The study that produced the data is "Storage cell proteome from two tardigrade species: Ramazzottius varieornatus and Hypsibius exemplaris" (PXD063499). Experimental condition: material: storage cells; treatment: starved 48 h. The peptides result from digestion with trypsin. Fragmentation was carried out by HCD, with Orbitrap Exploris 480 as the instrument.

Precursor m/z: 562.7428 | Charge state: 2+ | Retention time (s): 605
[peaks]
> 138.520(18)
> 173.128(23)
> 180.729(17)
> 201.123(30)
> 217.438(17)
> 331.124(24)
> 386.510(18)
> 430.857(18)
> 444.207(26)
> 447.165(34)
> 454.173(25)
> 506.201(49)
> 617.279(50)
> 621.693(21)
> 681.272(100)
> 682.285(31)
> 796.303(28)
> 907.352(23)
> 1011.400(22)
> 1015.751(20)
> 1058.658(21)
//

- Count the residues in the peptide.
  A total of 10 residues.

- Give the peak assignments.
  y4 at 447.165; y6 at 681.272; y7 at 796.303; y9 at 1011.400; y9(2+) at 506.201; b2 at 201.123; b4 at 444.207; y6-CH4SO at 617.279; y8-NH3(2+) at 454.173; a2 at 173.128; internal-SQD at 331.124

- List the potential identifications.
  LSQDPHHM[Oxidation]GS
Chance of being right: 95%

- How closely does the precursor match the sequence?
  Using the theoretical m/z of 562.7431, one obtains an error of -0.5 ppm.

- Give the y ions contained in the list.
  y4, y6, y7 and y9.

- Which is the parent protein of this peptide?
  Uncharacterized protein (RvY_00942-1, A0A1D1UEJ7, Ramazzottius varieornatus), residues 129 to 138.